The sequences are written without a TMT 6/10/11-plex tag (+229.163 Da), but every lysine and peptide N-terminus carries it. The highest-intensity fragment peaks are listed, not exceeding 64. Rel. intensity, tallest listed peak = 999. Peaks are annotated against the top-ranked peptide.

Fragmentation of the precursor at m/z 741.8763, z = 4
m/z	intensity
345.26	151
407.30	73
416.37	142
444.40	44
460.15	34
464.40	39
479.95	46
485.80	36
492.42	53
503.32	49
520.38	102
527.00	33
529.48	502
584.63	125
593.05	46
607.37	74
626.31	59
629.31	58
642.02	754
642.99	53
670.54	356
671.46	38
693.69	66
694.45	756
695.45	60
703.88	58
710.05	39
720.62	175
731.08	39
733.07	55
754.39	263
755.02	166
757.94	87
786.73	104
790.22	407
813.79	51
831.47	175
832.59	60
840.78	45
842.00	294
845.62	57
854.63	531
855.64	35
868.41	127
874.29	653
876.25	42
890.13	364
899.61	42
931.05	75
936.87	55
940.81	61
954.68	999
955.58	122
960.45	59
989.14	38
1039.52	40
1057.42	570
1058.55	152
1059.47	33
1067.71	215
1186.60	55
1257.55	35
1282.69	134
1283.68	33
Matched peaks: b17++ (954.68); y6 (694.45); b10++ (642.02); b23+++ (874.29); y9 (1057.42); b15++ (854.63); y9++ (529.48); b14++ (790.22); b16++ (890.13); b11++ (670.54); y16++ (842.00); b13++ (754.39); b19++ (1067.71); y7 (831.47); y13-H2O++ (720.62); y9 13C (1058.55); y3 (345.26); a2 or y7++ (416.37); b10 (1282.69); b6 (868.41); b9++ (584.63); b21+++ (786.73); b20+++ (757.94); y5 (607.37); y7 13C (832.59); y8 (960.45); y11++ (629.31); y10 (1186.60); b7++ (492.42); b2 (444.40); y17++ (899.61); y9-H2O (1039.52); y11 (1257.55); y4 (460.15); b10 13C (1283.68)
ID: TLPNGRDALDGPAAEAEPEHSFDGLR
Match confidence: near certain, 99%
Other contenders: none
Theoretical neutral mass: 2963.4576 Da; Mass error: +6.2 ppm; Matched intensity: 84%; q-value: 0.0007; Protein: Plectin (PLEC, Q15149); Protein positions: 2762-2787; Observed mass: 2963.476 Da; Order not fixed by the main ion series: T1-L2, P3-R6, A8-L9, P12-A13, G24-R26

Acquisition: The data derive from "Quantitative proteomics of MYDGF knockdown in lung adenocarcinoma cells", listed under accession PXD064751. Sample from Homo sapiens. The peptides come from proteins digested with trypsin. These are CID spectra acquired on Orbitrap Fusion Lumos. Fragments were measured at unit resolution, so match them within 0.5 m/z.